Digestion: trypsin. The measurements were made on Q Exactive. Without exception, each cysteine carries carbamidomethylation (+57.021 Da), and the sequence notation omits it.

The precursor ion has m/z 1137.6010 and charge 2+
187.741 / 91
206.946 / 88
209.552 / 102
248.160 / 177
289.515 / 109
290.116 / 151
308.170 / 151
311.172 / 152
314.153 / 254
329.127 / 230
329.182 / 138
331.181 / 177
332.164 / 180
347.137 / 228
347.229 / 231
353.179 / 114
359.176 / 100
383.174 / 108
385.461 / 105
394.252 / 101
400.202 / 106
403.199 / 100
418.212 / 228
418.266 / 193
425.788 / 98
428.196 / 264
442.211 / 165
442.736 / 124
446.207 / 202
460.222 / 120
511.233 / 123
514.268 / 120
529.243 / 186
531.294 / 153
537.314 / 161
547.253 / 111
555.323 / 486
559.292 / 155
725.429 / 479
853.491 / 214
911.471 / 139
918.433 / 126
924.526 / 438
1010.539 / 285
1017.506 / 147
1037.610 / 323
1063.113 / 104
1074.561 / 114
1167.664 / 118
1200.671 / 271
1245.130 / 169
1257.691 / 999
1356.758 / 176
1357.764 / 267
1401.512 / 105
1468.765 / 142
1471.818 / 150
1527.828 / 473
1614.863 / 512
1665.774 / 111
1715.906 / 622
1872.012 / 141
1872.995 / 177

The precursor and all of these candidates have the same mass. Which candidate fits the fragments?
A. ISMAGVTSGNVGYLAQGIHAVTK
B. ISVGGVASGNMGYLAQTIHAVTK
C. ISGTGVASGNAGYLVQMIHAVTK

Candidate A: ISMAGVTSGNVGYLAQGIHAVTK. b and y ion matches: 21 for A, 4 for B and 4 for C.

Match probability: 99%
Fragment ions: 248.160: y2, 290.116: int. SMA, 308.170: int. GIH, 314.153: b3-H2O, 329.182: int. AGVT, 332.164: b3, 347.137: int. SMAG, 347.229: y3, 359.176: int. MAGV, 403.199: b4, 418.266: y4, 442.211: b5-H2O, 460.222: b5, 531.294: a6, 537.314: y5-H2O, 555.323: y5, 559.292: b6, 725.429: y7, 853.491: y8, 918.433: b10, 924.526: y9, 1017.506: b11, 1037.610: y10, 1200.671: y11, 1257.691: y12, 1356.758: y13, 1357.764: y13 M+1, 1527.828: y15, 1614.863: y16, 1715.906: y17, 1872.012: y19